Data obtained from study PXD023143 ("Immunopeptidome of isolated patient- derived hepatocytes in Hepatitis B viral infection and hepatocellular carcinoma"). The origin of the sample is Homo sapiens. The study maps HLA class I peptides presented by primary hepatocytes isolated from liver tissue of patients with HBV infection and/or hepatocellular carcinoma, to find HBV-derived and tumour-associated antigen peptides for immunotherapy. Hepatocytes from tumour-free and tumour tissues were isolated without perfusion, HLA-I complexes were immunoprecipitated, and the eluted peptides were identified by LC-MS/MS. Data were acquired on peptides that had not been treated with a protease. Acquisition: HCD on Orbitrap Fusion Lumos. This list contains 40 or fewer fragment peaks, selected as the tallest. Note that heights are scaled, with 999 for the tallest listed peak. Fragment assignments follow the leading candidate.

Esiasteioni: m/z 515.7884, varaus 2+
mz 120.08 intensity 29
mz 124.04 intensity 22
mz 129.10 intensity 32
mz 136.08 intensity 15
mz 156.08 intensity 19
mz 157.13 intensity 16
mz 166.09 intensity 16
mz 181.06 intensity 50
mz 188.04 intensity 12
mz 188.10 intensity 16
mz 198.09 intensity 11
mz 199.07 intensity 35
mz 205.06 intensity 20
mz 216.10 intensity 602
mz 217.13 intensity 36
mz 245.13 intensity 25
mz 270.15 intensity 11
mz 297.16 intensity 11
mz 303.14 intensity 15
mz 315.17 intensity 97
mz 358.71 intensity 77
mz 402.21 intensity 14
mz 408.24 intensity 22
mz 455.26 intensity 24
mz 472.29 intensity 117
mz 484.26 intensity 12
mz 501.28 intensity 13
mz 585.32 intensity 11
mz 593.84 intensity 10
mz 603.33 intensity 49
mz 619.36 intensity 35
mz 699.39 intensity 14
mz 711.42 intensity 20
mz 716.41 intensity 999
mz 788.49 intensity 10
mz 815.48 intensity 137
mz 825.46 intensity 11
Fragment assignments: {"y4": 472.29, "y5": 619.36, "y6": 716.41, "y6^2+": 358.71, "y7": 815.48, "y7^2+": 408.24, "b2": 216.10, "b3": 315.17, "y4-17": 455.26, "b2-18": 198.09, "b2-17": 199.07, "b3-18": 297.16, "a2": 188.10, "PF-28 internal": 217.13, "PF internal": 245.13, "PFPSR internal": 585.32, "imm. F": 120.08}
Possible peptides:
1. SQVPFPSRL (confidence 99%)
Elemental formula: C47H75N13O13; Mass error: +1.5 ppm; Explained intensity: 86%; Backbone bonds with an ion: 4 of 8; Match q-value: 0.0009; Source protein: 3-hydroxyacyl-CoA dehydrogenase type-2 (HSD17B10, Q99714); Neutral mass: 1029.562 Da